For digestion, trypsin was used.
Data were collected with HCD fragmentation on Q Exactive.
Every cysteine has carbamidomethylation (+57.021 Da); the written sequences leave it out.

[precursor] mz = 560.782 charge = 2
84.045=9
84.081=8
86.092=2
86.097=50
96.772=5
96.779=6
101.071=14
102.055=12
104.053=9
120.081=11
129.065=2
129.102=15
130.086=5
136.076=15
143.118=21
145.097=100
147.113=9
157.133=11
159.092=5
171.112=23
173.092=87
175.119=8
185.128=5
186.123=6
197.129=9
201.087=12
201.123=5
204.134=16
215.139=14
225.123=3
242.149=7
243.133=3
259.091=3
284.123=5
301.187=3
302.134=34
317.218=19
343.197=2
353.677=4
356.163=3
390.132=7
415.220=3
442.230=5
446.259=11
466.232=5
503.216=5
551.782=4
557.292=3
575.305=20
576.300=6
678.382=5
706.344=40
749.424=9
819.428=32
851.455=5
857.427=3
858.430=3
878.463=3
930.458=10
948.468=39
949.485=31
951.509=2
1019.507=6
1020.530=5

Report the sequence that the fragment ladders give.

With a charge of 2+, the precursor at m/z 560.782 amounts to 1119.549 Da as a neutral molecule.

y series (read from the C-terminus; start 19.018, water plus a proton):
y1 147.113: +128.095 = K
y2 204.134: +57.021 = G
y3 317.218: +113.084 = L/I
y4 446.259: +129.041 = E
y5 575.305: +129.046 = E
y6 706.344: +131.039 = M
y7 819.428: +113.084 = L/I
y8 948.468: +129.040 = E
y9 1019.507: +71.039 = A
Gap from the last y ion to MH+: 101.05 = T

The b ladder begins at 1.007 (a proton) and is read from the N-terminus:
b2 173.092: +172.085 = a gap consistent with A + T
b3 302.134: +129.042 = E
b4 415.220: +113.086 = L/I

The peptide that matches is TAELMEELGK, with a calculated mass of 1119.548 Da. The mass differences alone cannot distinguish L from I.

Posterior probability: 0.99
Explained peaks: 147.113 = y1, 204.134 = y2, 317.218 = y3, 446.259 = y4, 575.305 = y5, 706.344 = y6, 353.677 = y6^2+, 819.428 = y7, 948.468 = y8, 1019.507 = y9, 173.092 = b2, 302.134 = b3, 415.220 = b4, 129.102 = y1-H2O, 130.086 = y1-NH3, 186.123 = y2-H2O, 557.292 = y5-H2O, 930.458 = y8-H2O, 284.123 = b3-H2O, 145.097 = a2, 201.087 = int. AE, 215.139 = int. EL-CO, 225.123 = int. EL-H2O, 243.133 = int. EL, 259.091 = int. EE, 390.132 = int. MEE, 503.216 = int. ELME, 84.045 = Imm-E-H2O, 84.081 = Imm-K-NH3, 86.097 = Imm-L/I, 102.055 = Imm-E, 104.053 = Imm-M
Probably co-isolated: VAAEAVLSMTK, charge 2, m/z 560.31; its peaks: 171.112 = b2, 242.149 = b3, 442.230 = b5, 466.232 = y4, 678.382 = y6, 749.424 = y7, 878.463 = y8